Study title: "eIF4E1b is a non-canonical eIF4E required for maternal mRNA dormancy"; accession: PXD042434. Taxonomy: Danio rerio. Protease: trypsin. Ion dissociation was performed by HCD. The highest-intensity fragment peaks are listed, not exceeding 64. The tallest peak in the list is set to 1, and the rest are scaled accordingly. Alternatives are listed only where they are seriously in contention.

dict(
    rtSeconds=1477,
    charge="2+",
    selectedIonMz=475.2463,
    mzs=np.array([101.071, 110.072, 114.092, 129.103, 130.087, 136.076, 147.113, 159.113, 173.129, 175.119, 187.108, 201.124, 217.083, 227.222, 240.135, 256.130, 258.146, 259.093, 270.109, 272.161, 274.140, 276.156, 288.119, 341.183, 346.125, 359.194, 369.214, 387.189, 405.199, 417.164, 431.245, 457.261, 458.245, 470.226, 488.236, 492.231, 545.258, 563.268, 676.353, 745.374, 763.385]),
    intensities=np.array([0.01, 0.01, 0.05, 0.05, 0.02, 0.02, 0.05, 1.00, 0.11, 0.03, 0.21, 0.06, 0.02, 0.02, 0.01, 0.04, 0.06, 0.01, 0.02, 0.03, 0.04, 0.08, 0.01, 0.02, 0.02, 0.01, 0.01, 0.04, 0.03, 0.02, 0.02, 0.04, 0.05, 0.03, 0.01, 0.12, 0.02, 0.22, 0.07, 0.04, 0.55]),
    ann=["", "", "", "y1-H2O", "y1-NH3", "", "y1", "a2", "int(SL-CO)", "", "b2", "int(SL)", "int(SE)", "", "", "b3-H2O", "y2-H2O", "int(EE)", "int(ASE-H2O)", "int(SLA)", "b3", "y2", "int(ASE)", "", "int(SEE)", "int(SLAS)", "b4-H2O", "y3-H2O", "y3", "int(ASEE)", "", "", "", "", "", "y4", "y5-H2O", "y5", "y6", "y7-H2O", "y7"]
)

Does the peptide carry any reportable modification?
No.

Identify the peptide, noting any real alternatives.
SVSLASEEK (0.99)

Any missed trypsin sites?
Missed sites: 0.

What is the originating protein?
Oogenesis-related (org, A4UU77), residues 64 to 72.

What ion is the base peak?
That peak, m/z 159.113, is a2: the first 2 residues (SV), charge 1+, minus CO.

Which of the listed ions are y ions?
y1, y2, y3, y4, y5, y6 and y7.